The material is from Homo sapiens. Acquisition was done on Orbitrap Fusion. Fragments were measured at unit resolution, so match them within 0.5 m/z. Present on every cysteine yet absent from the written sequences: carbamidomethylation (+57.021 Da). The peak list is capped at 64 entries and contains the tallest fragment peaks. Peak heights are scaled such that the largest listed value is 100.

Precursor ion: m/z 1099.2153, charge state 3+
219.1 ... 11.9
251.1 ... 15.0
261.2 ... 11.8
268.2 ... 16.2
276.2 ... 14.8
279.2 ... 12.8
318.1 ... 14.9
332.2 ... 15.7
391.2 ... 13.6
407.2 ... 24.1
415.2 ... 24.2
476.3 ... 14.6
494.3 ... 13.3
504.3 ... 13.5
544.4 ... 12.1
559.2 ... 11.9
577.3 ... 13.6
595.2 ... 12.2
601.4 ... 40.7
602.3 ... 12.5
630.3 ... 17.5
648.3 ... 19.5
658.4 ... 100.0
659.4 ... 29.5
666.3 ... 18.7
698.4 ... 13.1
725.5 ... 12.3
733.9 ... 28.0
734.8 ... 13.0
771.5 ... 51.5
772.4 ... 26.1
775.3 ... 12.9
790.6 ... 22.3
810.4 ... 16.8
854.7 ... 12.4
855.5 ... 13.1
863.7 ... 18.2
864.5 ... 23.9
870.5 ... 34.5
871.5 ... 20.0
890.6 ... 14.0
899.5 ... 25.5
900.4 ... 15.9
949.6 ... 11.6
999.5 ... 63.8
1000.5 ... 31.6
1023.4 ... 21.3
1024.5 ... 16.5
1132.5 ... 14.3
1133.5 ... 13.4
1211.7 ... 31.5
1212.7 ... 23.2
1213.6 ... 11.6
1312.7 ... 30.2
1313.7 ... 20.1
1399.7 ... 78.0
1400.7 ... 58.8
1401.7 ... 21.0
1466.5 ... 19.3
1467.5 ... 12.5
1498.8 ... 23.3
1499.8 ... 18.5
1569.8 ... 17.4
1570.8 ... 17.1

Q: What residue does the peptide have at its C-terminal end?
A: The residue is lysine (K).

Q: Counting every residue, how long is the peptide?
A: A total of 32 residues.

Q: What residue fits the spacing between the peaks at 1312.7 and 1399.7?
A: Peak-to-peak difference 87.0; matches serine (S), residue mass 87.0.

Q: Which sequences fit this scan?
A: {"MFQSTAGSGGVQEDALM[+15.9949]AVSTLVEVLGGEFLK[+8.0142]": 0.99}

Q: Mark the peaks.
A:
m/z 251.1: a2 or y2-NH3
m/z 261.2: b2-H2O
m/z 268.2: y2
m/z 279.2: b2
m/z 407.2: b3
m/z 415.2: y3
m/z 494.3: b4
m/z 544.4: y4
m/z 577.3: b5-H2O
m/z 595.2: b5
m/z 601.4: y5
m/z 602.3: y5 isotope
m/z 648.3: b6-H2O
m/z 658.4: y6
m/z 659.4: y6 isotope
m/z 666.3: b6
m/z 698.4: b14²⁺
m/z 733.9: b15²⁺
m/z 771.5: y7
m/z 772.4: y7 isotope
m/z 790.6: b16²⁺
m/z 810.4: b8
m/z 863.7: b17²⁺
m/z 870.5: y8
m/z 871.5: y8 isotope
m/z 890.6: b18-H2O²⁺
m/z 899.5: b18²⁺
m/z 999.5: y9
m/z 1000.5: y9 isotope
m/z 1023.4: b11
m/z 1024.5: b11 isotope
m/z 1211.7: y11
m/z 1212.7: y11 isotope
m/z 1312.7: y12
m/z 1313.7: y12 isotope
m/z 1399.7: y13
m/z 1400.7: y13 isotope
m/z 1466.5: b15
m/z 1467.5: b15 isotope
m/z 1498.8: y14
m/z 1499.8: y14 isotope
m/z 1569.8: y15
m/z 1570.8: y15 isotope